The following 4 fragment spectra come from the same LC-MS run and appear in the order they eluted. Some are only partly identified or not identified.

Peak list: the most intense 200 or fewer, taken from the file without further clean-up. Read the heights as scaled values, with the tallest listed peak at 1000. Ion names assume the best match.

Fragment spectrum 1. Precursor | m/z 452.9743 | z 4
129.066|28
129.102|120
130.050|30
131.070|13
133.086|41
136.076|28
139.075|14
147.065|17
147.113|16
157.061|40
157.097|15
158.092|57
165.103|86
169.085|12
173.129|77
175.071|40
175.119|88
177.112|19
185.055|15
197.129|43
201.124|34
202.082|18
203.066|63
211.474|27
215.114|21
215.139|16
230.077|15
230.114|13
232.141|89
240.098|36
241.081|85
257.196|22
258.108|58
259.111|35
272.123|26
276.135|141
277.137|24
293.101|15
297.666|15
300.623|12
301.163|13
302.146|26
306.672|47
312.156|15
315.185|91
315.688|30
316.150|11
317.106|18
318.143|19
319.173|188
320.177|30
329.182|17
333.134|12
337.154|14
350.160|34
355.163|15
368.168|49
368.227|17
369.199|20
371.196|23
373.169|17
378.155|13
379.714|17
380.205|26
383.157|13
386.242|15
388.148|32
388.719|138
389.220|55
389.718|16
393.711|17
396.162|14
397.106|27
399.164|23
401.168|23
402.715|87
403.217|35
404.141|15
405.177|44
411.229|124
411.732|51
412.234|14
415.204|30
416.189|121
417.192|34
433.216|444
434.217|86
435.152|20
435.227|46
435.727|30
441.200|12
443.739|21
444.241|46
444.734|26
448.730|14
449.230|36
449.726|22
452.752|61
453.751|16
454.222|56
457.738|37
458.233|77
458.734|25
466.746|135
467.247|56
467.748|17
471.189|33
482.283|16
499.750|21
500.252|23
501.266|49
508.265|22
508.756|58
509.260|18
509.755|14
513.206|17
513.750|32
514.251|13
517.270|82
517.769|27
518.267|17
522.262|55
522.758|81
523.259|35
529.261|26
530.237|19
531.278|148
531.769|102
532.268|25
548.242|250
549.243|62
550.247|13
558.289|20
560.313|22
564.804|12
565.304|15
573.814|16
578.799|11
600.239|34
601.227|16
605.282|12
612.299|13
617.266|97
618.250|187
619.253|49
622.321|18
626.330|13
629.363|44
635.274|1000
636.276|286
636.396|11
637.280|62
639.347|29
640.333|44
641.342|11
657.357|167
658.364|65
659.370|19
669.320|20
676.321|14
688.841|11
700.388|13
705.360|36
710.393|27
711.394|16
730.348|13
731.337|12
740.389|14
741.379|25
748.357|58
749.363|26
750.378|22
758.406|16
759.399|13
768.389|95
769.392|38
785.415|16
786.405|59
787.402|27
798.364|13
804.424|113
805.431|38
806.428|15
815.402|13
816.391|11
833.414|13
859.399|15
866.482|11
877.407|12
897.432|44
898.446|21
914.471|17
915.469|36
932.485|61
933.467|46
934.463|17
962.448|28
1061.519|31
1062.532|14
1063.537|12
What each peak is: 129.102 b2²⁺, 157.097 int. GV, 158.092 y1-NH3, 173.129 int. IS-CO, 175.071 int. SN(deam)-CO, 175.119 y1, 185.055 int. SN(deam)-H2O, 201.124 int. IS, 202.082 int. NS, 203.066 int. SN(deam), 215.114 y2-NH3, 230.077 int. N(deam)N, 230.114 int. QE-CO, 232.141 y2, 240.098 int. QE-H2O, 257.196 b2, 258.108 int. QE, 272.123 int. N(deam)GV, 276.135 int. FQ, 277.137 int. FQ M+1, 301.163 y3-H2O, 302.146 y3-NH3, 316.150 int. ISN(deam), 317.106 int. SN(deam)N, 318.143 y6²⁺, 319.173 y3, 320.177 y3 M+1, 329.182 b6²⁺, 355.163 int. KEN(deam)-H2O, 368.227 b3-H2O, 373.169 int. KEN(deam), 386.242 b3, 393.711 b7-H2O²⁺, 401.168 int. EN(deam)GV, 402.715 b7²⁺, 403.217 b7²⁺ M+1, 404.141 int. SN(deam)NS, 405.177 int. FQE, 415.204 y4-H2O, 416.189 y4-NH3, 417.192 y4-NH3 M+1, 433.216 y4, 434.217 y4 M+1, 457.738 b8-H2O²⁺, 458.233 b8-NH3²⁺, 458.734 b8-NH3²⁺ M+1, 466.746 b8²⁺, 467.247 b8²⁺ M+1, 467.748 b8²⁺ M+2, 501.266 b4, 522.262 b9-H2O²⁺, 522.758 b9-NH3²⁺, 523.259 b9-NH3²⁺ M+1, 530.237 y5-H2O, 548.242 y5, 549.243 y5 M+1, 550.247 y5 M+2, 558.289 b5, 578.799 b10-H2O²⁺, 617.266 y6-H2O, 618.250 y6-NH3, 619.253 y6-NH3 M+1, 622.321 b11-H2O²⁺, 629.363 a6, 635.274 y6, 636.276 y6 M+1, 637.280 y6 M+2, 639.347 b6-H2O, 640.333 b6-NH3, 641.342 b6-NH3 M+1, 657.357 b6, 658.364 b6 M+1, 659.370 b6 M+2, 688.841 b12²⁺, 730.348 y7-H2O, 731.337 y7-NH3, 748.357 y7, 749.363 y7 M+1, 804.424 b7, 805.431 b7 M+1, 806.428 b7 M+2, 859.399 y8-H2O, 877.407 y8, 914.471 b8-H2O, 932.485 b8, 1061.519 b9
Best hit: KKEN(deam)GVFQEISN(deam)NSGR (confidence 95%)

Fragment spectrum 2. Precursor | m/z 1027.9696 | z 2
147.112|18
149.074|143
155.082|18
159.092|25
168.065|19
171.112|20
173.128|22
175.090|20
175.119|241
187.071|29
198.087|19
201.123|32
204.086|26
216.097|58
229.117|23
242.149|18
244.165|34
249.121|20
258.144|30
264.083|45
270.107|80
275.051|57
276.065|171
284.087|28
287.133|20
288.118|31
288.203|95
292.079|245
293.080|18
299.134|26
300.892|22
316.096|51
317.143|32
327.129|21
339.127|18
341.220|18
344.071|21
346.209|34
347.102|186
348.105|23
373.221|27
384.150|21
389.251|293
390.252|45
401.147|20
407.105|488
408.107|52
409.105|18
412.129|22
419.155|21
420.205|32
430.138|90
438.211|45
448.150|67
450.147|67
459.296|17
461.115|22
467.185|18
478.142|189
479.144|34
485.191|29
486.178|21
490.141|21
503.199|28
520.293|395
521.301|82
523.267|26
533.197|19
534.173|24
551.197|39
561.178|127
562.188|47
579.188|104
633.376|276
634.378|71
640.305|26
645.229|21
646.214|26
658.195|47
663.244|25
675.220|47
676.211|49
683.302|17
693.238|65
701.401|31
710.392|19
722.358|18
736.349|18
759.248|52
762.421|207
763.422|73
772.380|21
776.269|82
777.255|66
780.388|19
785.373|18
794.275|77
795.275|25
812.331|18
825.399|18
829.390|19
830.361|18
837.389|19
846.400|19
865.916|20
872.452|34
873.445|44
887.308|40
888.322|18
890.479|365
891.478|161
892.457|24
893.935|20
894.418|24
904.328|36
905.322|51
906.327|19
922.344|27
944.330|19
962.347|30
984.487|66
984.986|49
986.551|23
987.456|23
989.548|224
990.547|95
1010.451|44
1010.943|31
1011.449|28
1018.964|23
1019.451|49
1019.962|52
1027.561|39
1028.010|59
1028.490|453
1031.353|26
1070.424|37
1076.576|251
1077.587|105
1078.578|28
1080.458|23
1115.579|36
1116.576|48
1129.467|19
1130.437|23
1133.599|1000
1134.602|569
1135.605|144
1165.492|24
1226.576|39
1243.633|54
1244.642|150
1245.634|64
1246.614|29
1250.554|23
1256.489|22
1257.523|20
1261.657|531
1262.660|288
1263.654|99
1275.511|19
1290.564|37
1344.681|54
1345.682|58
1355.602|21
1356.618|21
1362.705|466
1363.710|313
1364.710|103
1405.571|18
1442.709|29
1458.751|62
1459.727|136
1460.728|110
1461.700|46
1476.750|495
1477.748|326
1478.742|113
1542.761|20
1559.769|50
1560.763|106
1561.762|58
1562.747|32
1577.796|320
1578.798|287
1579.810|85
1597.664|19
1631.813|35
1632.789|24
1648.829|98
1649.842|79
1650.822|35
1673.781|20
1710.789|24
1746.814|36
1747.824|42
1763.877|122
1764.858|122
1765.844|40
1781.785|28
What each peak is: 175.119 y1, 198.087 int. TN-H2O, 216.097 int. TN, 275.051 b2-H2O, 276.065 int. C[+58.0055]N, 287.133 int. NAT, 288.203 y2, 299.134 int. TNT-H2O, 317.143 int. TNT, 347.102 int. C[+58.0055]NA, 348.105 int. C[+58.0055]NA M+1, 389.251 y3, 390.252 y3 M+1, 407.105 b3, 408.107 b3 M+1, 448.150 int. C[+58.0055]NAT, 450.147 a4, 461.115 b4-NH3, 478.142 b4, 479.144 b4 M+1, 520.293 y4, 521.301 y4 M+1, 551.197 a5, 561.178 b5-H2O, 579.188 b5, 633.376 y5, 634.378 y5 M+1, 675.220 b6-H2O, 676.211 b6-NH3, 693.238 b6, 762.421 y6, 763.422 y6 M+1, 776.269 b7-H2O, 777.255 b7-NH3, 780.388 y14-H2O²⁺, 794.275 b7, 795.275 b7 M+1, 873.445 y7-NH3, 890.479 y7, 891.478 y7 M+1, 904.328 b8-H2O, 905.322 b8-NH3, 906.327 b8-NH3 M+1, 922.344 b8, 962.347 b9-NH3, 989.548 y8, 990.547 y8 M+1, 1018.964 precursor-H2O²⁺, 1019.451 precursor-NH3²⁺, 1076.576 y9, 1077.587 y9 M+1, 1115.579 y10-H2O, 1116.576 y10-NH3, 1133.599 y10, 1134.602 y10 M+1, 1135.605 y10 M+2, 1243.633 y11-H2O, 1244.642 y11-NH3, 1261.657 y11, 1262.660 y11 M+1, 1263.654 y11 M+2, 1275.511 b12-H2O, 1344.681 y12-H2O, 1345.682 y12-NH3, 1362.705 y12, 1363.710 y12 M+1, 1364.710 y12 M+2, 1458.751 y13-H2O, 1459.727 y13-NH3, 1460.728 y13-NH3 M+1, 1476.750 y13, 1477.748 y13 M+1, 1478.742 y13 M+2, 1559.769 y14-H2O, 1560.763 y14-NH3, 1561.762 y14-NH3 M+1, 1577.796 y14, 1578.798 y14 M+1, 1579.810 y14 M+2, 1631.813 y15-NH3, 1648.829 y15, 1649.842 y15 M+1
Best hit: MC[+58.0055]NATNTQGSVQEIMTLR (confidence 90%)

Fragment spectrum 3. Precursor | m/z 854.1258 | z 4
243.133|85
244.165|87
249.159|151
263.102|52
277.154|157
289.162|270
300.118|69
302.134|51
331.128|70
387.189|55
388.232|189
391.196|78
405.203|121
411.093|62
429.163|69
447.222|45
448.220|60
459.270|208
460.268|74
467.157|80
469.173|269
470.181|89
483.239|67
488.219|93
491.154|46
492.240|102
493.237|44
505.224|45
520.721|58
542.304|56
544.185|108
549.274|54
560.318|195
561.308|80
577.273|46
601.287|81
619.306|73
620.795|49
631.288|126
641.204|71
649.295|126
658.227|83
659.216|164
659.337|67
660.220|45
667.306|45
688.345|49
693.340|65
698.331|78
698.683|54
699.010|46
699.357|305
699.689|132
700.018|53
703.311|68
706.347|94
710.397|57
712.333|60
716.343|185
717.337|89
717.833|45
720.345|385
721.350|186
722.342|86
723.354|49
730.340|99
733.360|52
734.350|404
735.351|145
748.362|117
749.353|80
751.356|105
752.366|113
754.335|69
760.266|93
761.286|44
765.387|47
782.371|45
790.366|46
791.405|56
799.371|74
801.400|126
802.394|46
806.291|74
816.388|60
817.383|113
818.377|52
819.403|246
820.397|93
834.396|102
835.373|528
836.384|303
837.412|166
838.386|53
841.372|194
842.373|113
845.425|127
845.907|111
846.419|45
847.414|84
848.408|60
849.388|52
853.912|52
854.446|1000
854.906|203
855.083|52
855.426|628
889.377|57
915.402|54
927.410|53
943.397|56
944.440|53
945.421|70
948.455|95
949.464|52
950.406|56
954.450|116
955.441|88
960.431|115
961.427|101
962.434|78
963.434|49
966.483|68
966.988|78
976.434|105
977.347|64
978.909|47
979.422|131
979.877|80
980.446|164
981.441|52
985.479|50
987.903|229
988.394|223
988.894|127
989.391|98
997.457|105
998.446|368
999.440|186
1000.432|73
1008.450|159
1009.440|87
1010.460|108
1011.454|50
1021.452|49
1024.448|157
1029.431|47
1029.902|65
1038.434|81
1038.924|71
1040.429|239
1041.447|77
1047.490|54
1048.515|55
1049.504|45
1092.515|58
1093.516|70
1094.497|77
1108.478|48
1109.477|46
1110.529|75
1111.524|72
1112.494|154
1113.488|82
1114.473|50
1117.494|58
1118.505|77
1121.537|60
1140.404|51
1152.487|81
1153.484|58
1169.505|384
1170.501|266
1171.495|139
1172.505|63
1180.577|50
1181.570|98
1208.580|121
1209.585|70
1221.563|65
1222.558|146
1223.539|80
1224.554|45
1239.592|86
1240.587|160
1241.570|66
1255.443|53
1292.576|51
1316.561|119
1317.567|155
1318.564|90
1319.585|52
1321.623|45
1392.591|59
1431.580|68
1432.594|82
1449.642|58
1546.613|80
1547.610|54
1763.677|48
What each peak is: 249.159 a2, 277.154 b2, 289.162 y2, 300.118 int. PDS, 388.232 y3, 391.196 b3, 429.163 int. PDSE, 459.270 y4, 492.240 b4, 542.304 y5-H2O, 544.185 int. PDSEN[+0.9840], 560.318 y5, 619.306 int. PSASYL, 659.216 int. PDSEN[+0.9840]D, 660.220 int. PDSEN[+0.9840]D M+1, 703.311 y6-H2O, 730.340 b7-NH3, 816.388 b8-H2O, 817.383 b8-NH3, 834.396 b8, 835.373 y7, 980.446 b9-NH3, 981.441 b9-NH3 M+1, 987.903 y17²⁺, 997.457 b9, 998.446 y8, 999.440 y8 M+1, 1029.431 y18-H2O²⁺, 1029.902 y18-NH3²⁺, 1038.434 y18²⁺, 1092.515 b10-H2O, 1093.516 b10-NH3, 1110.529 b10, 1111.524 b10 M+1, 1112.494 y9, 1113.488 y9 M+1, 1152.487 y20²⁺, 1169.505 y10, 1170.501 y10 M+1, 1171.495 y10 M+2, 1172.505 y10 M+3, 1221.563 b11-H2O, 1222.558 b11-NH3, 1239.592 b11, 1316.561 y11, 1317.567 y11 M+1, 1318.564 y11 M+2, 1321.623 b12-NH3, 1431.580 y12, 1432.594 y12 M+1, 1546.613 y13, 1547.610 y13 M+1
Best hit: IYNTPSASYLEVTPDSEN[+0.9840]DFGNYNC[+58.0055]TAVNR (confidence 75%); or IYNTPSASYLEVTPDSENDFGNYNC[+58.0055]TAVNR with an M+1 precursor (confidence 5%)
A deamidated peptide is hard to tell from a heavier isotope of the unmodified one.

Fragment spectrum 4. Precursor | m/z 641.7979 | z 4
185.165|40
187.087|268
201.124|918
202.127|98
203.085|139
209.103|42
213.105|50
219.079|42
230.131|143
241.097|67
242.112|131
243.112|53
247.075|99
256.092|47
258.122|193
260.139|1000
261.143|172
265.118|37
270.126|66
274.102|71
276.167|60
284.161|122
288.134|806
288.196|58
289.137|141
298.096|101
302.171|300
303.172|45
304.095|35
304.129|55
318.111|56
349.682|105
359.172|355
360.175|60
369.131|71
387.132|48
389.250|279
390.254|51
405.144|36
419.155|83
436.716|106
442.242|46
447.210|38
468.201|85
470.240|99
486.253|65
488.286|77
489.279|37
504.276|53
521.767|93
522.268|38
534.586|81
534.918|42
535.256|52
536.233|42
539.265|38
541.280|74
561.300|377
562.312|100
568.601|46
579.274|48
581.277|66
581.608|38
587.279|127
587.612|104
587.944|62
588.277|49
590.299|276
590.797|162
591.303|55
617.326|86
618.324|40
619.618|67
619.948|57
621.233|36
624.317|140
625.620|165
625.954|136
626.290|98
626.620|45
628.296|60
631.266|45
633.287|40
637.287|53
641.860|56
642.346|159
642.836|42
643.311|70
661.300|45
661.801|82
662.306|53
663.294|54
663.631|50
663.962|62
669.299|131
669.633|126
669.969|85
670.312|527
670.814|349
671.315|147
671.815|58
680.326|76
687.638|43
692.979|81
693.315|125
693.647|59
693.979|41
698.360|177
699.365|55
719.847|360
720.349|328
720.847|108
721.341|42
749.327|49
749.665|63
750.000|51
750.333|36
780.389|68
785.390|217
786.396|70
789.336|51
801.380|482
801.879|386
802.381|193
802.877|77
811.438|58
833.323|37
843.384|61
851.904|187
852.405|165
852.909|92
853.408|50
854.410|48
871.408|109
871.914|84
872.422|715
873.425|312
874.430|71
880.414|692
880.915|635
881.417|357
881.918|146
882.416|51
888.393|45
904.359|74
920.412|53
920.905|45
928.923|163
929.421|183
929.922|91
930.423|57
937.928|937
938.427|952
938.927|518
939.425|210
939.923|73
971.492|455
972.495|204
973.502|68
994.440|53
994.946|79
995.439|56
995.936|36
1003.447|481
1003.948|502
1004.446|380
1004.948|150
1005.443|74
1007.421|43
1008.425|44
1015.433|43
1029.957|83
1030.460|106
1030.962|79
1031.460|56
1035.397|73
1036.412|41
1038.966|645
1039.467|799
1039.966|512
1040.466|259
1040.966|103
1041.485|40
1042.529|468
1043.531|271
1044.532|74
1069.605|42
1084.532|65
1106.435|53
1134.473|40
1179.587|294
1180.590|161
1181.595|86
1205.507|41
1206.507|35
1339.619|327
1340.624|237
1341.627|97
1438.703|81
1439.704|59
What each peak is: 201.124 b2, 202.127 b2 M+1, 203.085 int. AM, 209.103 int. HA, 230.131 int. WA-CO, 258.122 int. WA, 260.139 int. TW-CO, 261.143 int. TW-CO M+1, 265.118 int. TY, 270.126 int. TW-H2O, 276.167 y2, 284.161 b3-H2O, 288.134 int. TW, 289.137 int. TW M+1, 302.171 b3, 303.172 b3 M+1, 349.682 y6²⁺, 359.172 int. TWA, 360.175 int. TWA M+1, 389.250 y3, 390.254 y3 M+1, 436.716 y8²⁺, 470.240 b4-H2O, 486.253 y9²⁺, 504.276 y4, 521.767 y10²⁺, 522.268 y10²⁺ M+1, 541.280 b5-H2O, 561.300 y5, 568.601 y15³⁺, 590.299 y11²⁺, 590.797 y11²⁺ M+1, 591.303 y11²⁺ M+2, 625.620 y17³⁺, 625.954 y17³⁺ M+1, 626.290 y17³⁺ M+2, 626.620 y17³⁺ M+3, 661.801 y12-H2O²⁺, 662.306 y12-H2O²⁺ M+1, 669.299 y18³⁺, 669.633 y18³⁺ M+1, 669.969 y18³⁺ M+2, 687.638 b19³⁺, 692.979 y19³⁺, 693.315 y19³⁺ M+1, 693.647 y19³⁺ M+2, 693.979 y19³⁺ M+3, 698.360 y6, 699.365 y6 M+1, 785.390 y7, 786.396 y7 M+1, 843.384 b8-H2O, 872.422 y8, 873.425 y8 M+1, 874.430 y8 M+2, 928.923 y17-H2O²⁺, 929.421 y17-H2O²⁺ M+1, 929.922 y17-H2O²⁺ M+2, 930.423 y17-H2O²⁺ M+3, 937.928 y17²⁺, 938.427 y17²⁺ M+1, 938.927 y17²⁺ M+2, 939.425 y17²⁺ M+3, 971.492 y9, 972.495 y9 M+1, 973.502 y9 M+2, 994.440 y18-H2O²⁺, 994.946 y18-H2O²⁺ M+1, 995.439 y18-H2O²⁺ M+2, 995.936 y18-H2O²⁺ M+3, 1003.447 y18²⁺, 1003.948 y18²⁺ M+1, 1004.446 y18²⁺ M+2, 1004.948 y18²⁺ M+3, 1029.957 y19-H2O²⁺, 1030.460 y19-H2O²⁺ M+1, 1030.962 y19-H2O²⁺ M+2, 1031.460 y19-H2O²⁺ M+3, 1038.966 y19²⁺, 1039.467 y19²⁺ M+1, 1039.966 y19²⁺ M+2, 1040.466 y19²⁺ M+3, 1042.529 y10, 1043.531 y10 M+1, 1044.532 y10 M+2, 1179.587 y11, 1180.590 y11 M+1, 1181.595 y11 M+2
Best hit: TVTWAMNGTYVC[+58.0055]HAVSSHGN[+0.9840]ITR (confidence 90%)

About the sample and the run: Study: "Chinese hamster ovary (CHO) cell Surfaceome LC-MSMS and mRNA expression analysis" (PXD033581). Taxonomy: Cricetulus griseus. Sample conditions: strain: CHO cells; material: cells; extract: cell surface capture N-glycopeptides (biotin hydrazide, streptavidin, PNGaseF release). The digestion used trypsin. Spectra were acquired on Q Exactive HF-X.